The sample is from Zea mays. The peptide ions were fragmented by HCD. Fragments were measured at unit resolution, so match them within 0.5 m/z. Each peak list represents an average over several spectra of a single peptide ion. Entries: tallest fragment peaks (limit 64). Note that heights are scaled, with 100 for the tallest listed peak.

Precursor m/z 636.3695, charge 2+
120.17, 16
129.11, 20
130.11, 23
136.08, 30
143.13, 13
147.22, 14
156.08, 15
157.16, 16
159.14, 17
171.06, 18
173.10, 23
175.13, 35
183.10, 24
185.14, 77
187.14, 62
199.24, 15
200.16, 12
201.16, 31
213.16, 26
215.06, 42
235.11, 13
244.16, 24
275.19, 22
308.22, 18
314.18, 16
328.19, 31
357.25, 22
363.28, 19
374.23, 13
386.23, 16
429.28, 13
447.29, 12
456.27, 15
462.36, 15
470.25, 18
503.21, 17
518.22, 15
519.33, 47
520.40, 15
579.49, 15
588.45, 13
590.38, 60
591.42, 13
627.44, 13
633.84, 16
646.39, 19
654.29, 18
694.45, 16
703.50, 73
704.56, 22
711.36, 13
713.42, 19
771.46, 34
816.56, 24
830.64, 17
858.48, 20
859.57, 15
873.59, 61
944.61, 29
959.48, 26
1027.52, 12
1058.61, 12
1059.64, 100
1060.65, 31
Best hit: LVDAGLLAGVSTR (99%)
Mods: none; Elemental formula: C55H98N16O18
Assignments: 1059.64 -> y11, 185.14 -> a2, 703.50 -> y7, 873.59 -> y9, 590.38 -> y6, 519.33 -> y5, 175.13 -> y1, 1060.65 -> y11 isotope, 328.19 -> b3, 944.61 -> y10, 213.16 -> b2, 816.56 -> y8, 704.56 -> y7 isotope, 363.28 -> y3, 157.16 -> y1-H2O, 462.36 -> y4, 520.40 -> y5 isotope, 456.27 -> b5, 591.42 -> y6 isotope, 627.44 -> precursor-H2O++